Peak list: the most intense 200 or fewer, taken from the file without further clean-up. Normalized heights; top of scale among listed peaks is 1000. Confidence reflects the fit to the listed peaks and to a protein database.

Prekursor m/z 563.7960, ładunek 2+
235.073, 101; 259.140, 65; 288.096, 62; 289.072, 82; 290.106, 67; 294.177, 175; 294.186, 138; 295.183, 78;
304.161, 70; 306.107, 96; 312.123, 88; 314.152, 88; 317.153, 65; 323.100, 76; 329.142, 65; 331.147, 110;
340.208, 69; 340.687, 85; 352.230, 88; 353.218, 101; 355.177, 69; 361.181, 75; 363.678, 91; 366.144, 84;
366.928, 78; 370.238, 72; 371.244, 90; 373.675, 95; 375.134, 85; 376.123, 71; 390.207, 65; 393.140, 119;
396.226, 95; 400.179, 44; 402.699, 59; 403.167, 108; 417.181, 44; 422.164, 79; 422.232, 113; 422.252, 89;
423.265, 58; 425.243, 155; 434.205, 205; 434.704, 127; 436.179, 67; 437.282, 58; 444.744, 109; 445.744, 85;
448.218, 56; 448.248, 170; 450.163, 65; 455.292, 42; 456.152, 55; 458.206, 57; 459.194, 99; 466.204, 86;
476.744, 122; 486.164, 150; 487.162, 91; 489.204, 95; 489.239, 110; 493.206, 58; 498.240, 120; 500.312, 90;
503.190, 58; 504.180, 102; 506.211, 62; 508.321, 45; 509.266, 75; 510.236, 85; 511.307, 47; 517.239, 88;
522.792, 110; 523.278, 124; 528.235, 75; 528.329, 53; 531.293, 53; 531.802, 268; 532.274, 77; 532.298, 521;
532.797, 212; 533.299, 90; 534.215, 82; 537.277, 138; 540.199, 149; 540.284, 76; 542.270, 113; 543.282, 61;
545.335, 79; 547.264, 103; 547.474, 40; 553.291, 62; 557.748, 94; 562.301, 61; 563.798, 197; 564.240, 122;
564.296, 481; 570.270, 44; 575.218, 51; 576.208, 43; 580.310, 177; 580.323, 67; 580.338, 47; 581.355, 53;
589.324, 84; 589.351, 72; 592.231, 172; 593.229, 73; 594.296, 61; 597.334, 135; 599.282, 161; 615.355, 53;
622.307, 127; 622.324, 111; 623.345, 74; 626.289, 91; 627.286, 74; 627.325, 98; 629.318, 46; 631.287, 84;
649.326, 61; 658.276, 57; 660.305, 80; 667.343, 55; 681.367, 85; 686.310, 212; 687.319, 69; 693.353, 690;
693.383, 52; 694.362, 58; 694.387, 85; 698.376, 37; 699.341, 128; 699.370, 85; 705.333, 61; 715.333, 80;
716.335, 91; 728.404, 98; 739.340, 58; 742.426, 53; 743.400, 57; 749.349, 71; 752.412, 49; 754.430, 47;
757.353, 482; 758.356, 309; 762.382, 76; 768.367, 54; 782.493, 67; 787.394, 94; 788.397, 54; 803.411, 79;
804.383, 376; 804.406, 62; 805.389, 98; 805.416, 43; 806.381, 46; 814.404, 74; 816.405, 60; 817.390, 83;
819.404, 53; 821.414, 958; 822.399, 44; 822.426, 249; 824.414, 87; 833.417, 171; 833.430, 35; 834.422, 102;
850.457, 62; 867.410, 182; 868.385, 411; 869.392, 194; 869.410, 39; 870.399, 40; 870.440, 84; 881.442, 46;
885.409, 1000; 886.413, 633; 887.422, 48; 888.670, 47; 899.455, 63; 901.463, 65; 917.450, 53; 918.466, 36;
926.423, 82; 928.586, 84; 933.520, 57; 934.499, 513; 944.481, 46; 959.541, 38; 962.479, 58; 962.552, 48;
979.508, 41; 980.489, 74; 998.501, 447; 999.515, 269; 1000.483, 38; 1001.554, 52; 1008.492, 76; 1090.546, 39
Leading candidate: KIQASSM(ox)AFK
Match confidence: almost certain
Mods: oxidation on M7; Formula: C49H83N13O15S; Monoisotopic mass: 1125.5852 Da; Share of listed intensity explained: 39%; Cleavages seen: 9 of 9; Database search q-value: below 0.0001; Protein match: Transgelin-2 (Tagln2, Q9WVA4); Protein's organism: Mus musculus; Residues the ladder does not order: none
Matched peaks: y2 at 294.177 | y2 isotope at 295.183 | b3-H2O at 352.230 | b3-NH3 at 353.218 | internal M(ox)AF at 366.144 | b3 at 370.238 | internal ASSM(ox) at 393.140 | b4-H2O at 423.265 | y8-H2O++ at 434.205 | y8-H2O++ isotope at 434.704 | precursor-CH4SO++ at 531.802 | precursor++ at 563.798 | b6-H2O at 597.334 | y5 at 599.282 | b6 at 615.355 | y6 at 686.310 | y6 isotope at 687.319 | y7-CH4SO at 693.353 | y7-CH4SO isotope at 694.362 | b7-CH4SO at 698.376 | y7-H2O at 739.340 | y7 at 757.353 | y7 isotope at 758.356 | b7 at 762.382 | a8 at 805.416 | b8-NH3 at 816.405 | y8-CH4SO at 821.414 | b8 at 833.417 | b8 isotope at 834.422 | y8-H2O at 867.410 | y8-NH3 at 868.385 | y8-NH3 isotope at 869.392 | y8-NH3 2nd isotope at 870.399 | y8 at 885.409 | y8 isotope at 886.413 | y8 2nd isotope at 887.422 | y9-CH4SO at 934.499 | b9-H2O at 962.479 | b9 at 980.489 | y9 at 998.501

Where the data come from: Species of origin: Mus musculus. Experimental condition: material: spleen macrophages; health: beta-thalassemia; genotype: Hbbth3/+ (heterozygous beta1/beta2 globin deletion). The sample was digested using trypsin. Tandem mass spectra were obtained on timsTOF Pro 2.